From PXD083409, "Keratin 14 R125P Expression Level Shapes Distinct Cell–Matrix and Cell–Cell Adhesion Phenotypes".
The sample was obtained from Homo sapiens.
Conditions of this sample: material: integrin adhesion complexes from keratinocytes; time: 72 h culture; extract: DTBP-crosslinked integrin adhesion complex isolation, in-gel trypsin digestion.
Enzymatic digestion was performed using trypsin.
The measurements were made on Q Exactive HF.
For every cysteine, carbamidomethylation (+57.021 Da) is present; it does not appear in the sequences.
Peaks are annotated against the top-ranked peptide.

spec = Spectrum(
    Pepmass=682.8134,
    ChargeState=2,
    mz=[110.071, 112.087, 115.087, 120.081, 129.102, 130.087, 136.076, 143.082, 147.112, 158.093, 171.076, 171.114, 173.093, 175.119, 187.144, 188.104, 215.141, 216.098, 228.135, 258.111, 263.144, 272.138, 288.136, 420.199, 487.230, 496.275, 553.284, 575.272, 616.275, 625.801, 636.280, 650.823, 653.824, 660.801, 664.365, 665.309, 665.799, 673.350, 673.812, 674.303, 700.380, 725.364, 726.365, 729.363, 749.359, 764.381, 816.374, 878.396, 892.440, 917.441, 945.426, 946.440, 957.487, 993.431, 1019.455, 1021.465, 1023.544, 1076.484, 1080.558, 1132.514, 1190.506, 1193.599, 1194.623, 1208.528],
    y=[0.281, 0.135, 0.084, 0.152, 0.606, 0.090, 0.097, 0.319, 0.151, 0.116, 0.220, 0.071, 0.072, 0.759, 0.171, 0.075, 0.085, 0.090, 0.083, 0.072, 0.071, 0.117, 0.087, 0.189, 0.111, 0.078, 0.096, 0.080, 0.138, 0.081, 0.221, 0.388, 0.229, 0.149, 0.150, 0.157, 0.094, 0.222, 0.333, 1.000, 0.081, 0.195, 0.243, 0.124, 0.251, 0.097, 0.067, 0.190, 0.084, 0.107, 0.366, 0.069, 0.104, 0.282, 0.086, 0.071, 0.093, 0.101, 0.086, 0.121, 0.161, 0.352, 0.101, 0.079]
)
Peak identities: imm. R-NH3 = 112.087 | y1-NH3 = 158.093 | y1 = 175.119 | a2 = 188.104 | b2 = 216.098 | y2-NH3 = 272.138 | y3 = 420.199 | b4 = 487.230 | y9^2 = 575.272 | b5 = 616.275 | y10^2 = 625.801 | y5 = 636.280 | precursor-H2O^2 = 673.812 | precursor-NH3^2 = 674.303 | b6 = 729.363 | y6 = 749.359 | b7 = 816.374 | y7 = 878.396 | b8 = 945.426 | y8 = 993.431 | b9 = 1076.484 | y9-NH3 = 1132.514 | b10 = 1190.506
Leading candidate: NTRN[+0.9840]EISEMNR
ID confidence: 99%
Could also be: none in contention
Monoisotopic mass: 1363.6150 Da
Intensity explained: 45%
From protein: Keratin, type II cytoskeletal 7 (KRT7, P08729)
Protein's organism: Homo sapiens